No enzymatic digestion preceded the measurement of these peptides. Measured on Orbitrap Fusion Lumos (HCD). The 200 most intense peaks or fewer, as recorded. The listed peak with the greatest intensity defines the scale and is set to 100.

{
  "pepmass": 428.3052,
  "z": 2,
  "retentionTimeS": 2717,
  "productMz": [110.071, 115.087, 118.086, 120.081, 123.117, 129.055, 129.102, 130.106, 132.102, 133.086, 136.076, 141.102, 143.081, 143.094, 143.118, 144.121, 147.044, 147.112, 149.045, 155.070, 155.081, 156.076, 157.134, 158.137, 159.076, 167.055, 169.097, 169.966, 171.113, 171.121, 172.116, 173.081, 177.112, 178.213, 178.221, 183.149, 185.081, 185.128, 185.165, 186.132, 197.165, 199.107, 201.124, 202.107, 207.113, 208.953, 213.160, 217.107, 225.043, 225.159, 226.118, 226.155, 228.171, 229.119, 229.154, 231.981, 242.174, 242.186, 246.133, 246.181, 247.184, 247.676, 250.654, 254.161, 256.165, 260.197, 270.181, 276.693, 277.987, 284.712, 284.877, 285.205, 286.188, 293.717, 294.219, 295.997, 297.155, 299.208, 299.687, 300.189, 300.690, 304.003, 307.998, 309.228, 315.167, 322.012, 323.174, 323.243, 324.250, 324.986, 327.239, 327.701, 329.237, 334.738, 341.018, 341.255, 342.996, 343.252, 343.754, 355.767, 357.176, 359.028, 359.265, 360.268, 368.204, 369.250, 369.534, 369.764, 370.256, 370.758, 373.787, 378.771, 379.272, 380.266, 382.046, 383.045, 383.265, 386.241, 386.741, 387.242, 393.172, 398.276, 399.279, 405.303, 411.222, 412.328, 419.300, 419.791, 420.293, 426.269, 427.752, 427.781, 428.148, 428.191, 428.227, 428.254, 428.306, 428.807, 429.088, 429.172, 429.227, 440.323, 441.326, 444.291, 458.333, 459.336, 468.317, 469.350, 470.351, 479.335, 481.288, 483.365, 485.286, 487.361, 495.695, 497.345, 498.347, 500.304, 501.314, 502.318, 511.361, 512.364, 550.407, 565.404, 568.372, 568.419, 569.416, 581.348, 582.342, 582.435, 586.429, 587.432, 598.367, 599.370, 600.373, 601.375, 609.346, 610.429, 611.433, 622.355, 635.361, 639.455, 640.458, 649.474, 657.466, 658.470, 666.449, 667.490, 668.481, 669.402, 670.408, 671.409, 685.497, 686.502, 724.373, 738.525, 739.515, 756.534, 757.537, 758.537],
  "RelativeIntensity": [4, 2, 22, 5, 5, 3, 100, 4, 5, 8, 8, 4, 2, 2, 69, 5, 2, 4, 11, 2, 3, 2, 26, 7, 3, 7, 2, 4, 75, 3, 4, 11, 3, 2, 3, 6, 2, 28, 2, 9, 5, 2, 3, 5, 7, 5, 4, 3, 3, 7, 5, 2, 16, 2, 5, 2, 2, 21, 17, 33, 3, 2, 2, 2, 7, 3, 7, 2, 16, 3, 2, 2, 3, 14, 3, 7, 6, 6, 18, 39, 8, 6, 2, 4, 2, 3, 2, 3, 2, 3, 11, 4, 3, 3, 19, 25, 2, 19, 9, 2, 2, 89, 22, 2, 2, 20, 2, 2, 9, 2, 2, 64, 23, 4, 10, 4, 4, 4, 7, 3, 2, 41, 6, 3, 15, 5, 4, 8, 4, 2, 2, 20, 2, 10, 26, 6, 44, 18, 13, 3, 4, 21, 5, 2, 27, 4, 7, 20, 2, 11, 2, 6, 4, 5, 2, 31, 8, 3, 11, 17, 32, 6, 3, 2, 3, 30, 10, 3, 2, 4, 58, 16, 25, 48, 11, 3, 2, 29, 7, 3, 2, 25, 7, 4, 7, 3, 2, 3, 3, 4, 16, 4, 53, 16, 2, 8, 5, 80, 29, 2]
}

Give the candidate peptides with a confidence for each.
1. VAVKVLKV (confidence 99%)

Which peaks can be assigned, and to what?
118.09 → y(1)
246.18 → y(2)
359.27 → y(3)
458.33 → y(4)
586.43 → y(5)
293.72 → y(5)^2
685.50 → y(6)
343.25 → y(6)^2
756.53 → y(7)
378.77 → y(7)^2
171.11 → b(2)
270.18 → b(3)
398.28 → b(4)
497.35 → b(5)
610.43 → b(6)
738.53 → b(7)
369.76 → b(7)^2
228.17 → y(2)-H2O
229.15 → y(2)-NH3
341.26 → y(3)-H2O
440.32 → y(4)-H2O
285.21 → y(5)-NH3^2
334.74 → y(6)-NH3^2
739.52 → y(7)-NH3
380.27 → b(4)-H2O
479.34 → b(5)-H2O
143.12 → a(2)
242.19 → a(3)
469.35 → a(5)
582.44 → a(6)
419.30 → prec-H2O^2
419.79 → prec-NH3^2
428.31 → prec^2
185.17 → VL-CO internal
213.16 → VL internal
299.21 → AVK internal
327.24 → VKV internal
144.12 → a(2) 13C
172.12 → b(2) 13C
247.18 → y(2) 13C
294.22 → y(5)^2 13C
343.75 → y(6)^2 13C
360.27 → y(3) 13C
379.27 → y(7)^2 13C
399.28 → b(4) 13C
420.29 → prec-NH3^2 13C
428.81 → prec^2 13C
441.33 → y(4)-H2O 13C
459.34 → y(4) 13C
470.35 → a(5) 13C
498.35 → b(5) 13C
587.43 → y(5) 13C
611.43 → b(6) 13C
686.50 → y(6) 13C
757.54 → y(7) 13C
758.54 → y(7) 13C2

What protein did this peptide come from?
Serine/threonine-protein kinase A-Raf (ARAF, P10398), residues 333 to 340.

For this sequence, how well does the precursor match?
Calc. m/z 428.3049, error +0.6 ppm.

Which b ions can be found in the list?
b2, b3, b4, b5, b6 and b7.

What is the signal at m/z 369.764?
The peak at m/z 369.764 is assigned to b(7)^2, which represents the first 7 residues (VAVKVLK), charge 2+.